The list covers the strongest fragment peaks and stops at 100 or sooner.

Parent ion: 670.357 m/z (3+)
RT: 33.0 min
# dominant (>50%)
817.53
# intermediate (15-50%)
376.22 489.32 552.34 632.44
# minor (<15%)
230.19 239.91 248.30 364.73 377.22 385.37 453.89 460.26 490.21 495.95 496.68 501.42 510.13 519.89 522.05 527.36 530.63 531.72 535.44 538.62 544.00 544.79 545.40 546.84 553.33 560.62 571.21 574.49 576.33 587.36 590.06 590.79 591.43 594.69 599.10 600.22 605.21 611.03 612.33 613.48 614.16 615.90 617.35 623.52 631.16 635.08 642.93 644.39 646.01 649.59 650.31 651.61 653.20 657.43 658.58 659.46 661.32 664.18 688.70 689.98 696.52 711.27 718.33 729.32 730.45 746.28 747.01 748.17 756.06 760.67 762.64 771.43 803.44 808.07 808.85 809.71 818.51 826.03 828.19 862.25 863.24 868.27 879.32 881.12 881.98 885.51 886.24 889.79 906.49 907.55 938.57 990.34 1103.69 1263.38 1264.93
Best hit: (+229.16)-VMNSSNQLC(+57.02)EQLK(+229.16) (prob. 0.99)
Formula: C78[13C]8H147N21[15N]2O27S2
Monoisotopic mass: 2008.0487 Da
Intensity explained: 52%
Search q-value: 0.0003
Ions assigned: b12++ at 817.53, y1 at 376.22, b8++ at 552.34, y2 at 489.32, b9++ at 632.44, y4 at 746.28, b11++ at 760.67, b8 at 1103.69, y1 iso1 at 377.22, b7++ at 495.95, y3 at 617.35, y5 at 906.49, b4 at 661.32, b2 at 460.26, y2 iso1 at 490.21, y10++ at 718.33, y5 iso1 at 907.55

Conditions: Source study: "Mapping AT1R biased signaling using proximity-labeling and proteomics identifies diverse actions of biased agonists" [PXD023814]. Sample origin: Homo sapiens. Sample details: material: cells (streptavidin-enriched proximity-labeled proteins); genotype: doxycycline-inducible AT1R-APEX overexpression; extract: biotin-streptavidin enrichment; method: TMT multiplexed labeling, Orbitrap. Proteolysis: trypsin. Ions fragmented via CID. Fragment tolerance: 0.5 m/z.